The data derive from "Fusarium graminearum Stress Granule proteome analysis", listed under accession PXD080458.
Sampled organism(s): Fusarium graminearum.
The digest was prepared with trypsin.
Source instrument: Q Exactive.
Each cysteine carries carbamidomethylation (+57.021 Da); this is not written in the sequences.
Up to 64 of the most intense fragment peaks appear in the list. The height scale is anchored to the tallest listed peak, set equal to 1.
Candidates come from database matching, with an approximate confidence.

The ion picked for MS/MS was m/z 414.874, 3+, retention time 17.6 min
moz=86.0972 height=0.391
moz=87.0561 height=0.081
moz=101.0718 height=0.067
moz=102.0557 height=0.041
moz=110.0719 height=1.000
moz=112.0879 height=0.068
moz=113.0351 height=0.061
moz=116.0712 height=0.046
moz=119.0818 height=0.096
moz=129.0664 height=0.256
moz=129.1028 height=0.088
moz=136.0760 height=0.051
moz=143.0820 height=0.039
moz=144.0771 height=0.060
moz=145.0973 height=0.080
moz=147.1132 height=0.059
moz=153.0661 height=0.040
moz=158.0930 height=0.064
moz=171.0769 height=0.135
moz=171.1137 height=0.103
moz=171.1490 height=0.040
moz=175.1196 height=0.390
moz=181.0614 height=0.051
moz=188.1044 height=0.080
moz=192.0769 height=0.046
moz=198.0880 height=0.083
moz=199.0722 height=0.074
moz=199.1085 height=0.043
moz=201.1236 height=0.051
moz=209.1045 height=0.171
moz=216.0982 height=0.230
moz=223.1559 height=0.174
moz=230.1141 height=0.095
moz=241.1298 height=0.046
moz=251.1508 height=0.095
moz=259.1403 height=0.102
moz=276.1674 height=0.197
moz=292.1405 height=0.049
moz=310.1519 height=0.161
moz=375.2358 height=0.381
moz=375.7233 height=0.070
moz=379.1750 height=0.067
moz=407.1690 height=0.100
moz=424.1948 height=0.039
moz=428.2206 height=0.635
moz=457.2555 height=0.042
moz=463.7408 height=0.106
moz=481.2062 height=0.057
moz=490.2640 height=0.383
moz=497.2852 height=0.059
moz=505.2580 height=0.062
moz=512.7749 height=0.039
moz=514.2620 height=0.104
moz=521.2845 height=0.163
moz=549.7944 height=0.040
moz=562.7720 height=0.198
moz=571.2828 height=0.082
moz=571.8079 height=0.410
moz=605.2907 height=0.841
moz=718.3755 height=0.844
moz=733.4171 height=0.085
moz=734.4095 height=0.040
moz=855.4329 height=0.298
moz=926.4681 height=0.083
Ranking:
1. TNTAHIDDVTR [high]
Modifications: none
Formula: C50H83N17O20
Matched intensity: 74%
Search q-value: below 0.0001
Source protein: NAD-dependent epimerase/dehydratase domain-containing protein (FUG_LOCUS257649, A0A2H3FTY9)
Neutral mass: 1241.600 Da
Fragment ions: 110.0719 H immonium | 718.3755 y6 | 605.2907 y5 | 428.2206 y7^2 | 86.0972 L/I immonium | 175.1196 y1 | 490.2640 y4 | 375.2358 y3 | 855.4329 y7 | 216.0982 b2 | 562.7720 y10-NH3^2 | 276.1674 y2 | 223.1559 HI-CO internal | 209.1045 AH internal | 310.1519 TAH internal | 463.7408 y8^2 | 514.2620 y9^2 | 259.1403 y2-NH3 | 251.1508 HI internal | 926.4681 y8 | 198.0880 b2-H2O | 571.2828 y10^2 | 87.0561 N immonium | 188.1044 a2 | 199.0722 b2-NH3 | 112.0879 R-NH3 immonium | 158.0930 y1-NH3 | 505.2580 y9-H2O^2 | 481.2062 HIDD internal | 201.1236 VT internal | 292.1405 TAH-H2O internal | 424.1948 NTAH internal